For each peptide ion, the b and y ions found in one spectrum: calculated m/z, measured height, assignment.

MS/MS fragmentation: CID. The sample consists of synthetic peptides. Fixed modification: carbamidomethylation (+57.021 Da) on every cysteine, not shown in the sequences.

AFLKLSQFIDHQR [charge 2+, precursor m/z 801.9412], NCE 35
303.178; 6 [y2]
332.197; 7 [b3]
408.212; 1 [y6(2+)]
440.236; 78 [y3]
460.292; 8 [b4]
468.271; 1 [b8(2+)]
472.241; 1 [y7(2+)]
555.263; 47 [y4]
572.299; 4 [y9(2+)]
573.376; 32 [b5]
582.327; 1 [b10(2+)]
636.346; 30 [y10(2+)]
660.408; 13 [b6]
668.347; 20 [y5]
692.888; 35 [y11(2+)]
714.885; 2 [b12(2+)]
766.423; 10 [y12(2+)]
788.466; 12 [b7]
815.416; 33 [y6]
935.535; 9 [b8]
943.474; 16 [y7]
1030.506; 100 [y8]
1048.619; 16 [b9]
1143.591; 62 [y9]
1163.646; 46 [b10]
1271.686; 8 [y10]
1300.705; 10 [b11]
1384.770; 1 [y11]
1428.763; 10 [b12]

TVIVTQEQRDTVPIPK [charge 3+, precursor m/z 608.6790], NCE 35
201.123; 6 [b2]
244.166; 2 [y2]
277.189; 1 [y5(2+)]
314.207; 4 [b3]
357.250; 1 [y3]
385.226; 1 [y7(2+)]
413.276; 3 [b4]
454.302; 4 [y4]
463.277; 2 [y8(2+)]
514.324; 2 [b5]
527.306; 3 [y9(2+)]
528.296; 2 [b9(2+)]
553.371; 2 [y5]
585.809; 2 [b10(2+)]
636.333; 2 [b11(2+)]
642.382; 1 [b6]
654.419; 1 [y6]
655.857; 2 [y11(2+)]
685.867; 2 [b12(2+)]
706.381; 18 [y12(2+)]
734.394; 1 [b13(2+)]
755.915; 25 [y13(2+)]
769.445; 2 [y7]
771.425; 1 [b7]
790.936; 1 [b14(2+)]
812.457; 100 [y14(2+)]
839.462; 1 [b15(2+)]
861.991; 1 [y15(2+)]
899.483; 1 [b8]
925.547; 1 [y8]
1053.605; 1 [y9]
1170.611; 1 [b10]
1370.727; 1 [b12]

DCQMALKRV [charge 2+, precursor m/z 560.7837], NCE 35
258.187; 1 [y4(2+)]
274.187; 12 [y2]
276.065; 10 [b2]
359.226; 1 [y6(2+)]
402.282; 14 [y3]
404.123; 11 [b3]
423.255; 5 [y7(2+)]
424.194; 1 [b7(2+)]
502.244; 26 [b8(2+)]
503.270; 100 [y8(2+)]
515.366; 27 [y4]
535.164; 8 [b4]
586.404; 31 [y5]
606.201; 8 [b5]
717.444; 32 [y6]
719.285; 8 [b6]
845.503; 19 [y7]
847.380; 1 [b7]
1003.481; 1 [b8]
1005.533; 1 [y8]